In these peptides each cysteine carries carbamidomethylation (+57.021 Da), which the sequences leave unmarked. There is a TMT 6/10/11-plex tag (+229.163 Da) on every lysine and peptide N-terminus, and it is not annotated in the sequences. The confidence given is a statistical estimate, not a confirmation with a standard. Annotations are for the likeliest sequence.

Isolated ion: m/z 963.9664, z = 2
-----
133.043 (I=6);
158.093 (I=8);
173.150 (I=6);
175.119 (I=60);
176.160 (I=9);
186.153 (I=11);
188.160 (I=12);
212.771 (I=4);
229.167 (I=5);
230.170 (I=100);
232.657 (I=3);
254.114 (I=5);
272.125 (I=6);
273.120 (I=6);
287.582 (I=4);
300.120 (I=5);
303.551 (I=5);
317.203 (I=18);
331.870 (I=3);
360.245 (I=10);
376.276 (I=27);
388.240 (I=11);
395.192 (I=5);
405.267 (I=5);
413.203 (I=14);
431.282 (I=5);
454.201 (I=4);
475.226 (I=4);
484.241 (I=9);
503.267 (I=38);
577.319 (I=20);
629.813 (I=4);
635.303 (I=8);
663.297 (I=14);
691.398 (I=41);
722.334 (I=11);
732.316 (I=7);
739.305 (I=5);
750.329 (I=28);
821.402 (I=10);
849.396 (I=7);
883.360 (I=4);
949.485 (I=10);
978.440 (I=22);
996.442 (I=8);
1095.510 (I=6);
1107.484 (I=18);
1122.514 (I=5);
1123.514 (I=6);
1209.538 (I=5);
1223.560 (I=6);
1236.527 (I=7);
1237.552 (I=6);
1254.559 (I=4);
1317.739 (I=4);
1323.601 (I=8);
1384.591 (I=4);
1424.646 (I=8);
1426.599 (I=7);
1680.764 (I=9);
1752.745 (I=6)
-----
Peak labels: 376.28 = y1 +K, 691.40 = y3 +PW[+31.9898], 949.49 = y5 +EE, 1424.65 = y9, 317.20 = b1 +S, 388.24 = b2 +A, 503.27 = b3 +D, 663.30 = b4 +C, 750.33 = b5 +S, 849.40 = b6 +V, 978.44 = b7 +E, 1107.48 = b8 +E, 1236.53 = b9 +E, 577.32 = y2-NH3, 732.32 = b5-H2O, 360.25 = a2, 635.30 = a4, 722.33 = a5, 821.40 = a6, 133.04 = imm C(cam), 230.17 = tag ion
Putative IDs:
1) SADCSVEEEPW[+31.9898]K	90%
Formula: C76[13C]8H129N17[15N]2O30S
Theoretical neutral mass: 1925.9083 Da
Share of listed intensity explained: 59%
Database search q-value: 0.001
Taxon: Mus musculus

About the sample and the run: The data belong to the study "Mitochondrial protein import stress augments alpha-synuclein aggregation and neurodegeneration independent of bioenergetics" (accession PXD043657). Species: Mus musculus. Sample details: material: spinal cord, Triton X-100 insoluble fraction; extract: 0.5% Triton X-100 insoluble fraction. Digestion protease: trypsin. The measurements were made on Orbitrap Fusion Lumos.